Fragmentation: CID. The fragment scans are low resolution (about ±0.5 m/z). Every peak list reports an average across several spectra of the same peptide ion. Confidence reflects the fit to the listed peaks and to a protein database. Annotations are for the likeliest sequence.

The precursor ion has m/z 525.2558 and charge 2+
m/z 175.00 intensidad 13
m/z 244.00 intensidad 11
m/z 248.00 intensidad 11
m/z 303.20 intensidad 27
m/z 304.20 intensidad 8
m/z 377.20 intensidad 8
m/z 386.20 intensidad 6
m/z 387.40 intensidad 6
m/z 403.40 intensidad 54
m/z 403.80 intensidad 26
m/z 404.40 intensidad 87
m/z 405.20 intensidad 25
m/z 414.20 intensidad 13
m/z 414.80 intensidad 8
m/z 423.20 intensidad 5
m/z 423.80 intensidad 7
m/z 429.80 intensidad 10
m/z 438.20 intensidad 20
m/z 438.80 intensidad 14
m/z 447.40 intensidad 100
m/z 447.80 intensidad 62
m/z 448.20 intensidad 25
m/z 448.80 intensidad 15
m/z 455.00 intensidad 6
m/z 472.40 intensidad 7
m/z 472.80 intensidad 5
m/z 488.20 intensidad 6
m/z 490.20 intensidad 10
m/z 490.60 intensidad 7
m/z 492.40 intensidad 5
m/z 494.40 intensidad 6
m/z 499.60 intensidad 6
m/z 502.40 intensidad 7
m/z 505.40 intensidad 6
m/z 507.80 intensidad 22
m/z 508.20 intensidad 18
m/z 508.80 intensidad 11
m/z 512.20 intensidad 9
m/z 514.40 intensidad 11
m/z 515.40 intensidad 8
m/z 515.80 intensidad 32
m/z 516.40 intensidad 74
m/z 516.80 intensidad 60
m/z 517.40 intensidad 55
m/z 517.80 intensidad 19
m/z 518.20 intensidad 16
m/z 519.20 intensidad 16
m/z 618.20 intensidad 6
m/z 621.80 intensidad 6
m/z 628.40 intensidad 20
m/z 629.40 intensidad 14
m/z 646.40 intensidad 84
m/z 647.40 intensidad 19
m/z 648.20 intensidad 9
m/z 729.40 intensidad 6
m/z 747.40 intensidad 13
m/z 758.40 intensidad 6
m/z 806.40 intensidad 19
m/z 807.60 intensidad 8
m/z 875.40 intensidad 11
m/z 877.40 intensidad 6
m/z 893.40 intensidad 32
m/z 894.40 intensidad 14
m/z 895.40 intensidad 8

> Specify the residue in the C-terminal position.
Arginine, i.e. R.

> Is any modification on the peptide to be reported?
Yes, this peptide carries carbamidomethylation on C4.

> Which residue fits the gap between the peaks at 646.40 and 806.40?
The difference is 160.00, which corresponds to cysteine (C) with carbamidomethylation, residue mass 160.03.

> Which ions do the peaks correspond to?
175.00 is y1, 303.20 is y2, 517.40 is y4, 646.40 is y5, 806.40 is y6, 403.80 is y6^2, 893.40 is y7, 447.40 is y7^2, 244.00 is b3, 747.40 is b7, 875.40 is b8, 729.40 is b7-H2O, 404.40 is y3 or b4, 628.40 is b6-H2O or y5-H2O, 516.40 is precursor-H2O^2, 647.40 is y5 M+1, 807.60 is y6 M+1, 894.40 is y7 M+1

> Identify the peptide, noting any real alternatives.
  GVSC(cam)EITQR [very strong]

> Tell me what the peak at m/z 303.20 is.
It is y2 at m/z 303.20: the last 2 residues (QR), charge 1+.

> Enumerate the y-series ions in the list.
y1, y2, y4, y5, y6 and y7.

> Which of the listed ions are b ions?
b3, b7 and b8.